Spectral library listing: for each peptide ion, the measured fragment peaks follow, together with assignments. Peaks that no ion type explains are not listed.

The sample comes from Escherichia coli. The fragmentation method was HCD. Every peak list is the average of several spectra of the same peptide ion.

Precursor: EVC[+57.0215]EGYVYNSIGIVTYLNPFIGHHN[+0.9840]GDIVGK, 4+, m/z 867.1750
120.0810 293 imm. F
129.1024 259 y(1)-H2O
133.0432 382 imm. C(cam)
136.0758 999 imm. Y
147.1129 153 y(1)
204.1345 420 y(2)
211.1077 132 b(2)-H2O
228.1343 181 int LN
229.1180 180 b(2)
237.1234 268 int TY-CO
249.1597 119 int YL-CO
265.1184 306 int TY
277.1545 136 int YL
278.1136 243 int YN
290.0806 307 int C[+57.0215]E
303.2028 268 y(3)
346.1761 236 int VTY-H2O
347.1009 332 int C[+57.0215]EG
347.1364 184 int YNS-H2O
364.1869 122 int VTY
365.1454 120 int YNS
371.1385 433 b(3)-H2O
378.2028 107 int TYL
389.1482 148 b(3)
416.2871 206 y(4)
510.1656 135 int C[+57.0215]EGY
557.2019 400 b(5)-H2O
588.3370 306 y(6)
696.3577 556 y(13)²⁺
703.3588 368 y(7)
720.2634 271 b(6)-H2O
738.2752 331 b(6)
753.3792 369 y(14)²⁺
809.9220 308 y(15)²⁺
819.3321 204 b(7)-H2O
837.3442 452 b(7)
840.4209 370 y(8)
891.4540 314 y(16)²⁺
941.9766 592 y(17)²⁺
977.4766 140 y(9)
991.5129 388 y(18)²⁺
1000.4053 162 b(8)
1034.5027 515 y(10)
1068.0590 119 y(20)-NH3²⁺
1076.5653 464 y(20)²⁺
1147.5872 156 y(11)
1201.4803 190 b(10)
1294.6580 108 y(12)
1371.5894 167 b(12)
1391.7104 678 y(13)
1505.7527 220 y(14)
1618.8367 105 y(15)
Estimated confidence: 0.99